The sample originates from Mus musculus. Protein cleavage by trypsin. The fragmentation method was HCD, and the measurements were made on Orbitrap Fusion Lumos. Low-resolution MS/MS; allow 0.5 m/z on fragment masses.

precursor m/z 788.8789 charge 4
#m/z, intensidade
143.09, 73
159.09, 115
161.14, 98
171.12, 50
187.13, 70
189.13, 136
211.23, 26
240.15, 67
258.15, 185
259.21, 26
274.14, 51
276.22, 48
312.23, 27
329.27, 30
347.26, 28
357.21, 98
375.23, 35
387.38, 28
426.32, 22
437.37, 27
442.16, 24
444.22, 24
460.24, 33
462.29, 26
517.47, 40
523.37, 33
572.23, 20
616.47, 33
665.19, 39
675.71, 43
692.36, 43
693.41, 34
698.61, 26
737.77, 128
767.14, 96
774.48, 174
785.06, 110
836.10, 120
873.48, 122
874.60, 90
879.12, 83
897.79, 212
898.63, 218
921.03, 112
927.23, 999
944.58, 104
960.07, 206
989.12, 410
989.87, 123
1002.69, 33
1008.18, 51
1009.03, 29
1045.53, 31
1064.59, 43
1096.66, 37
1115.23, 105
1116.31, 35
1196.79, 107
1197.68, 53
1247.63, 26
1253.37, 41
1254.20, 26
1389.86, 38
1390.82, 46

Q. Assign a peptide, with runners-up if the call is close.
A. STSVSGEIYTLEHNDGSQSDTAVGTVGAGGKK (99%)

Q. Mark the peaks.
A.
- y28 3+, 927.23
- y30 3+, 989.12
- y27 3+, 897.79
- y29 3+, 960.07
- b3-H2O or y2-NH3, 258.15
- y9, 774.48
- b2, 189.13
- y10, 873.48
- y25 3+, 836.10
- y28-H2O 3+, 921.03
- y24 2+, 1196.79
- y23 2+, 1115.23
- y11, 944.58
- a2, 161.14
- b4-H2O, 357.21
- y26 3+, 879.12
- y21 2+, 1008.18
- b2-H2O, 171.12
- b3, 276.22
- y22 2+, 1064.59
- y25 2+, 1253.37
- y6, 517.47
- y28 2+, 1389.86
- b4, 375.23
- y7, 616.47
- y5, 460.24
- y12 2+, 523.37
- a4, 347.26
- y10 2+, 437.37
- b5, 462.29
- y14, 1247.63
- b5-H2O, 444.22

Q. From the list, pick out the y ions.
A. y5, y6, y7, y9, y10, y11, y12, y14, y21, y22, y23, y24, y25, y26, y27, y28, y29 and y30.

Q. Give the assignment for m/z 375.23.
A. m/z 375.23 is assigned as b4, that is, the first 4 residues (STSV), charge 1+.

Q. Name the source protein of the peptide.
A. Regulating synaptic membrane exocytosis protein 1 (Rims1, Q99NE5), residues 1169 to 1200.

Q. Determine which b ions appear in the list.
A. b2, b3, b4 and b5.